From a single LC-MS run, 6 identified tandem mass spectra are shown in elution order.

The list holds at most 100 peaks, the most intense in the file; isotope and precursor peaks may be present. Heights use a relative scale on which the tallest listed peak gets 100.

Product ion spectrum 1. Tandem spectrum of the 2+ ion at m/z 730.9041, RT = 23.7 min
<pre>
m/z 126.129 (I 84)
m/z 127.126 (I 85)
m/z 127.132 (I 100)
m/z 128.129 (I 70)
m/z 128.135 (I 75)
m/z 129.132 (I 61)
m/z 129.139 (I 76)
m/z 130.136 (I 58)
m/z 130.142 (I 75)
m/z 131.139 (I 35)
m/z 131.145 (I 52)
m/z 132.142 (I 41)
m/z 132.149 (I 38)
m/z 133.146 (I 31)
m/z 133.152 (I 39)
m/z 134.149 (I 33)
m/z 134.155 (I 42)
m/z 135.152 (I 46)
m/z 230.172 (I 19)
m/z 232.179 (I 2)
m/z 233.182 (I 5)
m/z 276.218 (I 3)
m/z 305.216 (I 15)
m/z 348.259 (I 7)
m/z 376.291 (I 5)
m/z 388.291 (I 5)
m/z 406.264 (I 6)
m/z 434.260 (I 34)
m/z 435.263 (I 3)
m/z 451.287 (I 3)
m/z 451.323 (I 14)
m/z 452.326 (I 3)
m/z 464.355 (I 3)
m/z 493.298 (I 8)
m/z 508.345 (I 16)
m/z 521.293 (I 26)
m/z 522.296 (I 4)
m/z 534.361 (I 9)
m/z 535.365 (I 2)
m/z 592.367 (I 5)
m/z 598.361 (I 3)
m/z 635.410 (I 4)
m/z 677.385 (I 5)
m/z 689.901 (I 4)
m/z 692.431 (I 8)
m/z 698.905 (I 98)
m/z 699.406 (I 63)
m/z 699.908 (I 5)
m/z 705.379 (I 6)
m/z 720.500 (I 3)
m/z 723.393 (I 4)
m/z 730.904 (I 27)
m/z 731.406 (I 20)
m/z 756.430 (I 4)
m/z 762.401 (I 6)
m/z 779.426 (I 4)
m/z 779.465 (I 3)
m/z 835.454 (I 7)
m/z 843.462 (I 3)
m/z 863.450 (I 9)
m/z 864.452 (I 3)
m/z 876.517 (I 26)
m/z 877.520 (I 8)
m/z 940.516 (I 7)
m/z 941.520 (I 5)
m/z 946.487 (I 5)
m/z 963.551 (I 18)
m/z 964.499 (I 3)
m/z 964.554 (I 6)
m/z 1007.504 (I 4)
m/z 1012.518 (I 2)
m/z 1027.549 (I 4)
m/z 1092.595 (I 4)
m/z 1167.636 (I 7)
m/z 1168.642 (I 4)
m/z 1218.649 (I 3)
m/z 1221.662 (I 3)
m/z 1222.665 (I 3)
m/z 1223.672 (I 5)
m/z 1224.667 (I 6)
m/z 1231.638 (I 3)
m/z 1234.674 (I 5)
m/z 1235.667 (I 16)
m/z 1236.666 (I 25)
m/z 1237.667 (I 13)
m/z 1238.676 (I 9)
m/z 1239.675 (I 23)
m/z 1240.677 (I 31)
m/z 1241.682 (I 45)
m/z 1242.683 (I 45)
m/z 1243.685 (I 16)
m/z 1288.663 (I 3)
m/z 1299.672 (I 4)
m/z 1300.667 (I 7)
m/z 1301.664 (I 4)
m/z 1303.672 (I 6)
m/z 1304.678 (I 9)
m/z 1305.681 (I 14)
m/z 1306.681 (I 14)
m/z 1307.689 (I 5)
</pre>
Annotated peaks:
126.129  reporter
127.126  reporter
127.132  reporter
128.129  reporter
128.135  reporter
129.132  reporter
129.139  reporter
130.136  reporter
130.142  reporter
131.139  reporter
131.145  reporter
132.142  reporter
132.149  reporter
133.146  reporter
133.152  reporter
134.149  reporter
134.155  reporter
135.152  reporter
305.216  tag ion
406.264  a1+
434.260  b1+
435.263  b1+ M+1
451.323  y1+
452.326  y1+ M+1
493.298  a2+
521.293  b2+
522.296  b2+ M+1
534.361  y2-CH4SO+
535.365  y2-CH4SO+ M+1
598.361  y2+
635.410  y3-CH4SO+
677.385  a4+
692.431  y4-CH4SO+
698.905  parent-CH4SO++
699.406  parent-CH4SO++ M+1
699.908  parent-CH4SO++ M+2
705.379  b4+
730.904  parent++
731.406  parent++ M+1
756.430  y4+
762.401  b5+
779.465  y5-CH4SO+
835.454  a6+
843.462  y5+
863.450  b6+
864.452  b6+ M+1
876.517  y6-CH4SO+
877.520  y6-CH4SO+ M+1
940.516  y6+
941.520  y6+ M+1
946.487  b7-CH4SO+
963.551  y7-CH4SO+
964.554  y7-CH4SO+ M+1
1027.549  y7+
Sequence: (tmtpro)-ESPSGTM(ox)K(tmtpro)
Estimated confidence: 99%
Mass error: +6.8 ppm
Explained intensity: 78%
Bond coverage: 7 of 7
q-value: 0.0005
Observed mass: 1459.794 Da
Order taken from the database: none

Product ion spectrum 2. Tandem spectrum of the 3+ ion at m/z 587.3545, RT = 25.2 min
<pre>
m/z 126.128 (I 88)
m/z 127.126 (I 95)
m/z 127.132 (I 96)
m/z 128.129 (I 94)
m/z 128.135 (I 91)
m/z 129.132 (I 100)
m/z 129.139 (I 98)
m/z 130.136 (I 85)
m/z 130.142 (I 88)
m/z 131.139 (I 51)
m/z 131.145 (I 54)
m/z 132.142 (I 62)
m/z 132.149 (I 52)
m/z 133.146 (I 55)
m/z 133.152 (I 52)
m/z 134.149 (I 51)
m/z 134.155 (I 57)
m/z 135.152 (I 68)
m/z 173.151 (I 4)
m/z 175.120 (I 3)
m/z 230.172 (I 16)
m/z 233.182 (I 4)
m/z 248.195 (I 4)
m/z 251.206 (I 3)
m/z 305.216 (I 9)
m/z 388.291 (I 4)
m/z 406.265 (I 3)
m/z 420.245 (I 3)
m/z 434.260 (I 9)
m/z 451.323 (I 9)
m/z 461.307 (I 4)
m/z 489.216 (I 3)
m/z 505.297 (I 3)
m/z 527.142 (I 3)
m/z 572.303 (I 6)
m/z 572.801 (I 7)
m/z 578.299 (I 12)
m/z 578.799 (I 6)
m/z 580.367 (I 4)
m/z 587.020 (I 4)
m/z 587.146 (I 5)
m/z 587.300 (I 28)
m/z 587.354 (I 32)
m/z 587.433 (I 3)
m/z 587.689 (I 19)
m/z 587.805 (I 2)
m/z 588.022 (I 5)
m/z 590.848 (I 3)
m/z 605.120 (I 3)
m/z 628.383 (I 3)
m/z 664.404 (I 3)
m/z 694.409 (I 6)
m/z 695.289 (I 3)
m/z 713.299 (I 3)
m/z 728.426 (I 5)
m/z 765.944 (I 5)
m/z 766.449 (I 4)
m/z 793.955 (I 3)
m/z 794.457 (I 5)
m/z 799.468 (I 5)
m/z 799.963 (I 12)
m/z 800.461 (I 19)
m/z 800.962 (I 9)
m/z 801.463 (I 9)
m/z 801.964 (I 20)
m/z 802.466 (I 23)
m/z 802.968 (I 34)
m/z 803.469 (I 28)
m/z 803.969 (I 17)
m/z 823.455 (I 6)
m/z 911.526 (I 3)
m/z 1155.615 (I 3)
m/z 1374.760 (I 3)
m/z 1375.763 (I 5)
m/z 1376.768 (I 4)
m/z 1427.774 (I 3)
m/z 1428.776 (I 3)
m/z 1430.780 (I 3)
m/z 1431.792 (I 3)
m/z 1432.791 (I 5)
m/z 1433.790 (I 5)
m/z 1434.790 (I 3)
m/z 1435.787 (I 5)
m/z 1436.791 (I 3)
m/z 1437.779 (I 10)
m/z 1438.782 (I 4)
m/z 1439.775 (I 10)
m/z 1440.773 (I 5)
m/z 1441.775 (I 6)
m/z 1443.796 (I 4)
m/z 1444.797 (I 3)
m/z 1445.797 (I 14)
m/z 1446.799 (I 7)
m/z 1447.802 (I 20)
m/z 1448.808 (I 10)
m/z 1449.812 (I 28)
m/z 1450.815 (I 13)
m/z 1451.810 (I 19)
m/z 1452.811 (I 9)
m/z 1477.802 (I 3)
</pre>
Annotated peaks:
126.128  reporter
127.126  reporter
127.132  reporter
128.129  reporter
128.135  reporter
129.132  reporter
129.139  reporter
130.136  reporter
130.142  reporter
131.139  reporter
131.145  reporter
132.142  reporter
132.149  reporter
133.146  reporter
133.152  reporter
134.149  reporter
134.155  reporter
135.152  reporter
305.216  tag ion
406.265  a1+
434.260  b1+
451.323  y1+
505.297  b2+
580.367  y2+
587.354  parent+++
587.689  parent+++ M+1
588.022  parent+++ M+2
590.848  b5++
628.383  y5++
694.409  y3+
823.455  y4+
Sequence: (tmtpro)-EAK(tmtpro)ENEK(tmtpro)
Estimated confidence: 90%
Mass error: +6.8 ppm
Explained intensity: 72%
Bond coverage: 6 of 6
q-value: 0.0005
Observed mass: 1759.042 Da
Order taken from the database: none

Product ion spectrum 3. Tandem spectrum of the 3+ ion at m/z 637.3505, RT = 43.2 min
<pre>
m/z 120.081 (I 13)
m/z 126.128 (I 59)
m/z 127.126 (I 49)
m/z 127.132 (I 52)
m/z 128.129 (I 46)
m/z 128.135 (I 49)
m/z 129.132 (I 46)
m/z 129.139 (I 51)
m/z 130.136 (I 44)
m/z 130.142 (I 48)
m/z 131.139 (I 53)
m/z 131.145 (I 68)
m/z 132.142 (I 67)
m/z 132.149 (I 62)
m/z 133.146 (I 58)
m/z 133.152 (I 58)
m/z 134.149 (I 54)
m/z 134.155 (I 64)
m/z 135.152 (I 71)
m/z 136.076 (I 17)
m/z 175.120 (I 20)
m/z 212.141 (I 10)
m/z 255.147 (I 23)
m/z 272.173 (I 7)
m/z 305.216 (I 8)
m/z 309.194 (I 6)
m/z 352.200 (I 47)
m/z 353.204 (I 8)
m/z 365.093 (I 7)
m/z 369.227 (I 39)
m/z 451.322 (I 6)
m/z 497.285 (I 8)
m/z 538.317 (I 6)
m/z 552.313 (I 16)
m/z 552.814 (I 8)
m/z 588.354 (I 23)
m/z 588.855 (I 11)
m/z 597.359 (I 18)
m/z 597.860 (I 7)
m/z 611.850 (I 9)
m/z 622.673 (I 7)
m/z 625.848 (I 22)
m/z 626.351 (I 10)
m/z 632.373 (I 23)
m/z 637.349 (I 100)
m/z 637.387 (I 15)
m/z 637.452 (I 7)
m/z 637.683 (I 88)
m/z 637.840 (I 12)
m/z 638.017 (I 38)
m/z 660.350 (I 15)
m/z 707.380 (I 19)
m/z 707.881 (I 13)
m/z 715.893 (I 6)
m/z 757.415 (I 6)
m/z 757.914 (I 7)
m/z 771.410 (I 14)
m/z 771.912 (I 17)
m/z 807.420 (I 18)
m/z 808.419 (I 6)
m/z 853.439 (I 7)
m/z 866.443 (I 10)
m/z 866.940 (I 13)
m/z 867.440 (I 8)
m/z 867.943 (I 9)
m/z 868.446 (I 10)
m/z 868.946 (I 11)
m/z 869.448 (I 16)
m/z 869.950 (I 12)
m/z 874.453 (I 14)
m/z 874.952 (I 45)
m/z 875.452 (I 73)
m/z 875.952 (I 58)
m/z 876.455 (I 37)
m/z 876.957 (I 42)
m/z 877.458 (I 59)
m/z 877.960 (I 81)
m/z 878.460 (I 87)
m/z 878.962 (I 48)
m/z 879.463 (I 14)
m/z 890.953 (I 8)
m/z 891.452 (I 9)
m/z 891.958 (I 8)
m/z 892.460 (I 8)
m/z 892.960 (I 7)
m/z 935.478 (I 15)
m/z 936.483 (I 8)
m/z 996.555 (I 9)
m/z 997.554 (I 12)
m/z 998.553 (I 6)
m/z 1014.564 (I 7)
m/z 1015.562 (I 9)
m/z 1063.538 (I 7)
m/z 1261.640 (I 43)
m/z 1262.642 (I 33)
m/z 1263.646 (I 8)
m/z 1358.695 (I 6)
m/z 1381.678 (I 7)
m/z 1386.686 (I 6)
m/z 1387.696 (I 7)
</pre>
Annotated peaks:
120.081  imm F
126.128  reporter
127.126  reporter
127.132  reporter
128.129  reporter
128.135  reporter
129.132  reporter
129.139  reporter
130.136  reporter
130.142  reporter
131.139  reporter
131.145  reporter
132.142  reporter
132.149  reporter
133.146  reporter
133.152  reporter
134.149  reporter
134.155  reporter
135.152  reporter
136.076  imm Y
175.120  y1+
255.147  y2-NH3+
272.173  y2+
305.216  tag ion
352.200  y3-NH3+
353.204  y3-NH3+ M+1
369.227  y3+
497.285  y4+
552.313  b7++
552.814  b7++ M+1
625.848  b8++
626.351  b8++ M+1
632.373  b3-NH3+
637.349  parent+++
637.683  parent+++ M+1
638.017  parent+++ M+2
660.350  y5+
707.380  b9++
707.881  b9++ M+1
771.410  b10++
771.912  b10++ M+1
807.420  y6+
808.419  y6+ M+1
935.478  y7+
936.483  y7+ M+1
1063.538  y8+
1261.640  y10+
1262.642  y10+ M+1
1263.646  y10+ M+2
Sequence: (tmtpro)-STRPTQQFYQPPR
Estimated confidence: 99%
Mass error: +8.7 ppm
Explained intensity: 65%
Bond coverage: 9 of 12
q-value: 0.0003
Observed mass: 1909.030 Da
Order taken from the database: S1-R3, P4-T5

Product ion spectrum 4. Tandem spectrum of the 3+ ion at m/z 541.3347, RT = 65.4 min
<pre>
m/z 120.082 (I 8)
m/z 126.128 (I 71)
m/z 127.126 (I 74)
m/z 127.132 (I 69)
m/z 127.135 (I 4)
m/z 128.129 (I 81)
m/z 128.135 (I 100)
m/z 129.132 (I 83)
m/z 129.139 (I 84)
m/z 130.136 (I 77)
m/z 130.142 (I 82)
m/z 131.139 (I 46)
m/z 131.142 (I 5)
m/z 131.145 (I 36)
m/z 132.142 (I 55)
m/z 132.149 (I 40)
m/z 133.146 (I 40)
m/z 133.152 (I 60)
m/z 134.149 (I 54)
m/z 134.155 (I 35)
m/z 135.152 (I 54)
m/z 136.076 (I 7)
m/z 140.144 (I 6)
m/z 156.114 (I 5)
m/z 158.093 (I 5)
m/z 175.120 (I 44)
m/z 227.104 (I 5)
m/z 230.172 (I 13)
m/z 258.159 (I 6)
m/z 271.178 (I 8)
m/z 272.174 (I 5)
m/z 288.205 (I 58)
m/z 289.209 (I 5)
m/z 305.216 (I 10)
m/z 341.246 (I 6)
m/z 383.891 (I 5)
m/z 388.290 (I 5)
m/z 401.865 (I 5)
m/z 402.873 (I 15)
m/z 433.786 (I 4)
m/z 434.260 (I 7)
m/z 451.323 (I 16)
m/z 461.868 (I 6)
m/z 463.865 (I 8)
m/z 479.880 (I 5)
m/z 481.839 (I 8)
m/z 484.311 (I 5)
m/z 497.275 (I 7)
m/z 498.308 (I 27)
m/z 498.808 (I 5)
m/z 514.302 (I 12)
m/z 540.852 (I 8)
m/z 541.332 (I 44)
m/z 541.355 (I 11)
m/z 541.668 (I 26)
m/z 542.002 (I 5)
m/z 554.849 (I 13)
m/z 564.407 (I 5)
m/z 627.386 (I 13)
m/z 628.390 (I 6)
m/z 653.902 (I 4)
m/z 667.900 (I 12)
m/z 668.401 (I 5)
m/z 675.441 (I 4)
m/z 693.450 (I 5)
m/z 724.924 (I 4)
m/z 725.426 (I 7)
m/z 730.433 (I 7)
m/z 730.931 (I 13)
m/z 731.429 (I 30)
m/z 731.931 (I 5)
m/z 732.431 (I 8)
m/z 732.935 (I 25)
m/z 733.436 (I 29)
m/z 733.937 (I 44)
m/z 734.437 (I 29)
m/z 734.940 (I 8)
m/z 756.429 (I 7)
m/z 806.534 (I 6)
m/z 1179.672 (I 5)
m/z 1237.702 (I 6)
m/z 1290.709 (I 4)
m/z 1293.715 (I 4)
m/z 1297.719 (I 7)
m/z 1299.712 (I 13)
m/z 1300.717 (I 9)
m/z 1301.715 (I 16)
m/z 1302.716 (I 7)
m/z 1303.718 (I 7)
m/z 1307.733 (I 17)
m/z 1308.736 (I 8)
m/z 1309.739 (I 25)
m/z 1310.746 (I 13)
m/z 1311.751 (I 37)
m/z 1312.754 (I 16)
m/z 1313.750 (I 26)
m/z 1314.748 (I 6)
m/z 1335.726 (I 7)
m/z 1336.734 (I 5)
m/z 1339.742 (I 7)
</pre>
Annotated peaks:
126.128  reporter
127.126  reporter
127.132  reporter
127.135  reporter
128.129  reporter
128.135  reporter
129.132  reporter
129.139  reporter
130.136  reporter
130.142  reporter
131.139  reporter
131.142  reporter
131.145  reporter
132.142  reporter
132.149  reporter
133.146  reporter
133.152  reporter
134.149  reporter
134.155  reporter
135.152  reporter
158.093  y1-NH3+
175.120  y1+
271.178  y2-NH3+
288.205  y2+
289.209  y2+ M+1
305.216  tag ion
433.786  b2++
434.260  b1+
497.275  y4-NH3+
498.308  b3++
498.808  b3++ M+1
514.302  y4+
541.332  parent+++
541.668  parent+++ M+1
542.002  parent+++ M+2
554.849  b4++
627.386  y5+
628.390  y5+ M+1
667.900  b6++
668.401  b6++ M+1
675.441  internal K(tmtpro)EI
756.429  y6+
Sequence: (tmtpro)-EK(tmtpro)EIPELR
Estimated confidence: 99%
Mass error: +7.8 ppm
Explained intensity: 70%
Bond coverage: 6 of 7
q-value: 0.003
Observed mass: 1620.982 Da
Order taken from the database: P5-E6

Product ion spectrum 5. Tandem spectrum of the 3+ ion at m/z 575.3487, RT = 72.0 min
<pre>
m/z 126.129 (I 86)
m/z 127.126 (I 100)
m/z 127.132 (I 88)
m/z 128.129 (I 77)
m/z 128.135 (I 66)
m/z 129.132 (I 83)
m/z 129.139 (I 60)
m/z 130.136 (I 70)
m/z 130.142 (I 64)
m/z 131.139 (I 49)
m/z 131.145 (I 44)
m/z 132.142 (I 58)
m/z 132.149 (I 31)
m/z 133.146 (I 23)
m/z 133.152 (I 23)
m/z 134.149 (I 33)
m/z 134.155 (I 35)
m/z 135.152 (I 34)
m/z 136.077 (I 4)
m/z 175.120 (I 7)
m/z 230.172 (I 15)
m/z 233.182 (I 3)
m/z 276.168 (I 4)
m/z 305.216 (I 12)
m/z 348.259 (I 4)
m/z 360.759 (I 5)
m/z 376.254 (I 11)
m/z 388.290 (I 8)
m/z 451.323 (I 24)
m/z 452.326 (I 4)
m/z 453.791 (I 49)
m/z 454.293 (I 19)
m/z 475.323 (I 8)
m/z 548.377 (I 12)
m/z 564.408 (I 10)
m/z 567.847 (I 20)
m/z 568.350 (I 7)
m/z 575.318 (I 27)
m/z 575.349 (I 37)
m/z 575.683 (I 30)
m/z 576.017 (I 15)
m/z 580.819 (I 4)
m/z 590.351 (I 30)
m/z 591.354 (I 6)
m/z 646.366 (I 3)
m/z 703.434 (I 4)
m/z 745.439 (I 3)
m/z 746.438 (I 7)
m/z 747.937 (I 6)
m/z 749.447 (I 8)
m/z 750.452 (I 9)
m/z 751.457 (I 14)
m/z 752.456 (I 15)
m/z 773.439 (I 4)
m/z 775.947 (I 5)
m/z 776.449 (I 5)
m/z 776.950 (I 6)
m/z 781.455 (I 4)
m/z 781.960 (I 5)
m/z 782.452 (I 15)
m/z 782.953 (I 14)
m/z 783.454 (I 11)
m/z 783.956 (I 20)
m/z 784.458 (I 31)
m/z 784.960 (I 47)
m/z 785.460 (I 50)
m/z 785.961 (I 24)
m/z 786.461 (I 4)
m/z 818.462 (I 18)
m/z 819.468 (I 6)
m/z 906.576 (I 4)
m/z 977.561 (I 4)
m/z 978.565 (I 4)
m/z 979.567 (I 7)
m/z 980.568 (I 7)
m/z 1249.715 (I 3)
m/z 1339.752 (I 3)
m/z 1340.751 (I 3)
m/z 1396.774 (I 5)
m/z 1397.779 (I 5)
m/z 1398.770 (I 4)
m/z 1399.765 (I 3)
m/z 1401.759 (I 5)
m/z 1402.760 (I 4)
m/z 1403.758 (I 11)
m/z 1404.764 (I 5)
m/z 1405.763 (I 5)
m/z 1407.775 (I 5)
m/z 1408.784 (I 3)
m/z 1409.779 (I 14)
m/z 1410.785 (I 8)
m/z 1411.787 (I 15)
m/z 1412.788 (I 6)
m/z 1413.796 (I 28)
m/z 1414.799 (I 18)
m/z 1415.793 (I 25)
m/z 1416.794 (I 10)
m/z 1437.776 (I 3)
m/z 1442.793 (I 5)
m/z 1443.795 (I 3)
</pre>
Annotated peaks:
126.129  reporter
127.126  reporter
127.132  reporter
128.129  reporter
128.135  reporter
129.132  reporter
129.139  reporter
130.136  reporter
130.142  reporter
131.139  reporter
131.145  reporter
132.142  reporter
132.149  reporter
133.146  reporter
133.152  reporter
134.149  reporter
134.155  reporter
135.152  reporter
305.216  tag ion
348.259  a1+
360.759  y3++
376.254  b1+
451.323  y1+
452.326  y1+ M+1
453.791  y5++
454.293  y5++ M+1
475.323  b2+
564.408  y2+
567.847  y7++
568.350  y7++ M+1
575.349  parent+++
575.683  parent+++ M+1
576.017  parent+++ M+2
580.819  b8++
590.351  b3+
591.354  b3+ M+1
703.434  b4+
818.462  b5+
819.468  b5+ M+1
906.576  y5+
1249.715  y8+
Sequence: (tmtpro)-AVDIDGERIK(tmtpro)
Estimated confidence: 99%
Mass error: +6.8 ppm
Explained intensity: 69%
Bond coverage: 8 of 9
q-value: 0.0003
Observed mass: 1723.024 Da
Order taken from the database: G6-E7

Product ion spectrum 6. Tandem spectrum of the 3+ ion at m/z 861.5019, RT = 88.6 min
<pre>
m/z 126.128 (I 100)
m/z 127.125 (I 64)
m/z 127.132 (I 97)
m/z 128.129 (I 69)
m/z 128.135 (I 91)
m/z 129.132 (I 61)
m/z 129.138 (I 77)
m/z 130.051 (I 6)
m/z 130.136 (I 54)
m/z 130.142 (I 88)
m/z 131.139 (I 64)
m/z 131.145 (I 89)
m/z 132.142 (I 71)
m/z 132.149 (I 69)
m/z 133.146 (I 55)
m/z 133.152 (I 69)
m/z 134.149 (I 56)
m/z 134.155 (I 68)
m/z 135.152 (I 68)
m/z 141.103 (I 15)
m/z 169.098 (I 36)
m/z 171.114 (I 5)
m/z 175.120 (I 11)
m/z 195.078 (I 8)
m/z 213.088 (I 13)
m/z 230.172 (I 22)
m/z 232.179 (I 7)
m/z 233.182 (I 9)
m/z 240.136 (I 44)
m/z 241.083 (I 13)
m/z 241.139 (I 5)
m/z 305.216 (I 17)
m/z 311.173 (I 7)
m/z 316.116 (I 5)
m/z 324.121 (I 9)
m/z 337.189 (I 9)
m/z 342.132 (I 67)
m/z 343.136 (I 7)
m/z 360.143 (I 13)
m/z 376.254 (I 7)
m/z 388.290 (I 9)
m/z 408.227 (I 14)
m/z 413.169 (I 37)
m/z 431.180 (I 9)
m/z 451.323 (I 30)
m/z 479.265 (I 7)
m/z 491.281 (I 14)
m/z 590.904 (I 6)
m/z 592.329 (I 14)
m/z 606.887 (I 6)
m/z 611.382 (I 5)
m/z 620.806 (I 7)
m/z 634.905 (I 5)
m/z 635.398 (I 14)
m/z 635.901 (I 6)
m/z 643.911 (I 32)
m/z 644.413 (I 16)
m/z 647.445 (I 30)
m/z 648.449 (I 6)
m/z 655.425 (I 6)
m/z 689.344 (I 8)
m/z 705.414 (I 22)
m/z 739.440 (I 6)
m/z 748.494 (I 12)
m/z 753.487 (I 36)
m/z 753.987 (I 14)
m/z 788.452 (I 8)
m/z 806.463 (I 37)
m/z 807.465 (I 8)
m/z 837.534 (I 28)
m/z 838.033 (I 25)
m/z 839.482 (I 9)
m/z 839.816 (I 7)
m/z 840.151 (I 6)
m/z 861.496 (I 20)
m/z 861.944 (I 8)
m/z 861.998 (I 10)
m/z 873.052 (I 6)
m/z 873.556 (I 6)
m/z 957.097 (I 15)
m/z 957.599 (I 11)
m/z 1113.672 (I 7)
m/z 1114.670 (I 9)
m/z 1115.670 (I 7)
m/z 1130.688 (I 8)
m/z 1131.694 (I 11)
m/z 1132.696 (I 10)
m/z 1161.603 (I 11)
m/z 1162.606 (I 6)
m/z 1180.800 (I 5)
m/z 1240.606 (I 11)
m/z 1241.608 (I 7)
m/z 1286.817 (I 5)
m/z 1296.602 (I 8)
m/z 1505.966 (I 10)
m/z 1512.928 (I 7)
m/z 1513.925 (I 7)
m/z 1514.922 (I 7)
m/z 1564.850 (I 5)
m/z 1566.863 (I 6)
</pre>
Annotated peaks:
126.128  reporter
127.125  reporter
127.132  reporter
128.129  reporter
128.135  reporter
129.132  reporter
129.138  reporter
130.136  reporter
130.142  reporter
131.139  reporter
131.145  reporter
132.142  reporter
132.149  reporter
133.146  reporter
133.152  reporter
134.149  reporter
134.155  reporter
135.152  reporter
240.136  internal APA
241.083  b2-H2O+
241.139  internal APA M+1
305.216  tag ion
311.173  internal APAA
337.189  internal PAAP
342.132  b3-H2O+
343.136  b3-H2O+ M+1
360.143  b3+
408.227  internal PAAPA
413.169  b4-H2O+
431.180  b4+
451.323  y1+
479.265  internal PAAPAA
590.904  y5++
647.445  y3+
648.449  y3+ M+1
655.425  y6++
748.494  y4+
753.487  y8++
753.987  y8++ M+1
837.534  y10++
838.033  y10++ M+1
861.496  parent+++
873.052  y11++
873.556  y11++ M+1
957.097  y13++
957.599  y13++ M+1
1180.800  y5+
1505.966  y8+
Sequence: (ac)-SETAPAAPAAPAPVEK(tmtpro)TPVK(tmtpro)
Estimated confidence: 99%
Mass error: +8.8 ppm
Explained intensity: 77%
Bond coverage: 11 of 19
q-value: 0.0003
Observed mass: 2581.484 Da
Order taken from the database: S1-T3, P5-A7, P8-A9, P11-A12, P13-V14, P18-V19

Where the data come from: Sample source (organism): Mus musculus. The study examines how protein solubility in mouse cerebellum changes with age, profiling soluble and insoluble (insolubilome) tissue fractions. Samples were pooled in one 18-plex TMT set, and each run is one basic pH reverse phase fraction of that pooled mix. Experimental condition: run type: fraction series; material: cerebellum; fraction: 64. The proteins underwent trypsin digestion. Instrument: Orbitrap Exploris 480, HCD.